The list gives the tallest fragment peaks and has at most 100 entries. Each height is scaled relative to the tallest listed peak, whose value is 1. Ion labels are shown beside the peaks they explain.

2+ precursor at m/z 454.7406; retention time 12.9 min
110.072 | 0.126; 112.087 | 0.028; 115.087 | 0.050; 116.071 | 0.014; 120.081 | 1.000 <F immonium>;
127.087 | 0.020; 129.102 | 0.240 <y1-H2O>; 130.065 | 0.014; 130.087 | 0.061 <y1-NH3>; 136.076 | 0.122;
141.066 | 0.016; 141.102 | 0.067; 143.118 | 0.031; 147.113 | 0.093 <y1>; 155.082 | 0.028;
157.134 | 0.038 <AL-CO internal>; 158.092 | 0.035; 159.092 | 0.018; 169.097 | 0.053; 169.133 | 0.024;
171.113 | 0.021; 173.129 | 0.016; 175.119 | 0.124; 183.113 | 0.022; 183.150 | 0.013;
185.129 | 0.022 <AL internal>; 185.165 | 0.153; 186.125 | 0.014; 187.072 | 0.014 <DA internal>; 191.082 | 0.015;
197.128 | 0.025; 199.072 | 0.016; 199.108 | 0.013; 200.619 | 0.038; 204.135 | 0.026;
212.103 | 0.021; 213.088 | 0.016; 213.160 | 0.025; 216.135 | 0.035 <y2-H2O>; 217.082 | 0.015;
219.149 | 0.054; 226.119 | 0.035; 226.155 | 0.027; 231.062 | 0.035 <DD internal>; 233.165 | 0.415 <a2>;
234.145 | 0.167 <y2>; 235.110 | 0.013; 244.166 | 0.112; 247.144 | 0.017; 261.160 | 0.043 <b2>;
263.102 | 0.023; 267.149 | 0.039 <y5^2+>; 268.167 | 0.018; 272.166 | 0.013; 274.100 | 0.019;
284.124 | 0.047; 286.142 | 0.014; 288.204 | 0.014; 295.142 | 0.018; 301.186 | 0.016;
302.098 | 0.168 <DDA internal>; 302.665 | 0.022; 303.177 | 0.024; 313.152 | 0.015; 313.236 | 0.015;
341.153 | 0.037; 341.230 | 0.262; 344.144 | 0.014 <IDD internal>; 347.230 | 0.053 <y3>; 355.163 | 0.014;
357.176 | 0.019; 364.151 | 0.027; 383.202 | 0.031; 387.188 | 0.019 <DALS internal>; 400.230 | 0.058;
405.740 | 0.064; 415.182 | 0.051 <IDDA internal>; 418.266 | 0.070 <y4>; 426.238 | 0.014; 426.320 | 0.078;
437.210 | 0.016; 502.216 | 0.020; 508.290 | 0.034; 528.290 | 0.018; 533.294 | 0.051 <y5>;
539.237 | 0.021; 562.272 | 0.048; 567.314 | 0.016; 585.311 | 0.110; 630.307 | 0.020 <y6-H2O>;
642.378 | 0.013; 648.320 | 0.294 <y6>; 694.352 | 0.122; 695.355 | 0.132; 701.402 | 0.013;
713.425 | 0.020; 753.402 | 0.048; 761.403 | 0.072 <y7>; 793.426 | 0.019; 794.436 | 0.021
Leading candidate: FIDDALSK
Conf.: high
PTMs: none | Elemental formula: C41H65N9O14 | Theoretical neutral mass: 907.4651 Da | Error: +1.7 ppm | Backbone bonds with an ion: 7 of 7 | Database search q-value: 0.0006 | Protein match: Haloacid dehalogenase-like hydrolase domain-containing protein (LOC100829963, A0A0Q3P9P9) | Organism: Brachypodium distachyon

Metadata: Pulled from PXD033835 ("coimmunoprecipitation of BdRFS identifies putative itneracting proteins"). The sample was sourced from Brachypodium distachyon. Proteolytic enzyme: trypsin. Peptides were fragmented with HCD and the spectra were recorded on Q Exactive HF.